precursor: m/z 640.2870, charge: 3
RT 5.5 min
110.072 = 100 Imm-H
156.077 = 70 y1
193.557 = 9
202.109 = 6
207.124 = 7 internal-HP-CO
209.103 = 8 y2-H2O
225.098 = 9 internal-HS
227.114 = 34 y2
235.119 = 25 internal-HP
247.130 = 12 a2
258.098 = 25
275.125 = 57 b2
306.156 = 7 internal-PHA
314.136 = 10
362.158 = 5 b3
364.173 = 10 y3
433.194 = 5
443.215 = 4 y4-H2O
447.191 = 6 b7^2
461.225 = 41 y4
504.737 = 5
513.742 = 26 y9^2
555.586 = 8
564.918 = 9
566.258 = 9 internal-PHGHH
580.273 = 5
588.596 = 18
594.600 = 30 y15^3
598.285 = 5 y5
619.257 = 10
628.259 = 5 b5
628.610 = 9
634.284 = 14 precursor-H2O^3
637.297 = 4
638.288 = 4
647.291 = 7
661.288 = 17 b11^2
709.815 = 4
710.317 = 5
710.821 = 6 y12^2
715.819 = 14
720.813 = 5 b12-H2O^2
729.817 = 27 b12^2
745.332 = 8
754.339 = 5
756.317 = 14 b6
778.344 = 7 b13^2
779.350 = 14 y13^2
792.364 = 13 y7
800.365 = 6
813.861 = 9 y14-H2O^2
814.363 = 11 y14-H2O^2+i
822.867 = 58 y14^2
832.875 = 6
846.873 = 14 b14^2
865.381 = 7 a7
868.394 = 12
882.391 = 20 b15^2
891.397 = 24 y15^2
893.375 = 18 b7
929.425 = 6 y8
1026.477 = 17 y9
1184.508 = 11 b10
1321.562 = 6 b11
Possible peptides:
  HHSHEQHPHGHHPHAH (confidence 99%)
Molecular formula: C82H107N35O21 | Matched intensity: 80% | Cleavages seen: 15 of 15 | Species: Homo sapiens | Order not fixed by the main ion series: none

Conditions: Sampled organism(s): Homo sapiens. Conditions of this sample: material: blood plasma. For these spectra the fragmentation method was HCD.